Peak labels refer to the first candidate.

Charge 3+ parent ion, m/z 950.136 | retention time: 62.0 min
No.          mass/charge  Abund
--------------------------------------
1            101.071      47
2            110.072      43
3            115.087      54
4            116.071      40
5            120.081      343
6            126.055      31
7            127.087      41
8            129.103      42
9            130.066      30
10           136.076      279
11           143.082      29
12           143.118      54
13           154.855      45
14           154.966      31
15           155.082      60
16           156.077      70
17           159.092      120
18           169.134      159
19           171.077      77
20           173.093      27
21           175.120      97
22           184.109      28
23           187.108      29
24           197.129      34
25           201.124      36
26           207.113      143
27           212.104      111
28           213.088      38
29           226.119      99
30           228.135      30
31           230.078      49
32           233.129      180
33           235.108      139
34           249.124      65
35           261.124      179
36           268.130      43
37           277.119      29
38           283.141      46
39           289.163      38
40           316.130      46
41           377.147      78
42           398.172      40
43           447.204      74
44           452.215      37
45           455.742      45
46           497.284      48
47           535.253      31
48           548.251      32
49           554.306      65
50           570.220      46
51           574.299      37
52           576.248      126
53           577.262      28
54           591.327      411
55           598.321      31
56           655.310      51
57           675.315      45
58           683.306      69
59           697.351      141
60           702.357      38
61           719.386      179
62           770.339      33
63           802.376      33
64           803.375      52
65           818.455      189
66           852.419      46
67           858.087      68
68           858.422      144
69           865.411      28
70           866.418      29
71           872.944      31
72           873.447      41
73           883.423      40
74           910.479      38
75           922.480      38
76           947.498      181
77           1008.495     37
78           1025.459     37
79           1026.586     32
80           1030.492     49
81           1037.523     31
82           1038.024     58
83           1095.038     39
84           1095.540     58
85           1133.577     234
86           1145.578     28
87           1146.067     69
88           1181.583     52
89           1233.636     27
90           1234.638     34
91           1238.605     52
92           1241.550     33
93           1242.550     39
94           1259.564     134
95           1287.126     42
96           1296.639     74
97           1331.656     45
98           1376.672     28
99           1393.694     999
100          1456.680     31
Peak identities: 101.071 (Imm-Q) | 120.081 (Imm-F) | 136.076 (Imm-Y) | 155.082 (int. AT-H2O) | 159.092 (Imm-W) | 169.134 (int. PV-CO) | 173.093 (int. AT) | 175.120 (y1) | 184.109 (int. NP-CO) | 197.129 (int. PV) | 201.124 (int. IS) | 207.113 (a2) | 212.104 (int. NP) | 226.119 (int. QP) | 228.135 (int. VQ) | 233.129 (int. PY-CO) | 235.108 (b2) | 249.124 (int. TF) | 261.124 (int. PY) | 316.130 (int. WE) | 398.172 (b3) | 447.204 (int. PYW) | 570.220 (b5) | 574.299 (y5-NH3) | 576.248 (int. PYWE) | 591.327 (y5) | 655.310 (a6) | 675.315 (int. PYWEV) | 683.306 (b6) | 697.351 (y11++) | 702.357 (y6-NH3) | 719.386 (y6) | 770.339 (b7) | 803.375 (int. PYWEVQ) | 818.455 (y7) | 865.411 (b8-H2O) | 866.418 (b8-H2O isotope) | 883.423 (b8) | 947.498 (y8) | 1030.492 (b9) | 1133.577 (y9) | 1241.550 (b11-NH3) | 1242.550 (b11-NH3 isotope) | 1296.639 (y10) | 1376.672 (y11-NH3) | 1393.694 (y11)
Shortlist: {"AYYN(deam)GISLFNNPVPYWEVQPATFR at M+1": "toss-up, 50%", "AYYN(deam)GISLFN(deam)NPVPYWEVQPATFR": "long shot, 20%", "AYYN(deam)GISLFNN(deam)PVPYWEVQPATFR": "long shot, 15%"}

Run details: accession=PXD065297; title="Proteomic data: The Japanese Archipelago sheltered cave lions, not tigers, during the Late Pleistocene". Sample conditions: organism: Panthera tigris; material: bone; setting: modern museum specimen; extract: ammonium bicarbonate extraction, trypsin digestion. The proteins had been digested by trypsin. Run on Orbitrap Exploris 480, fragmented with HCD.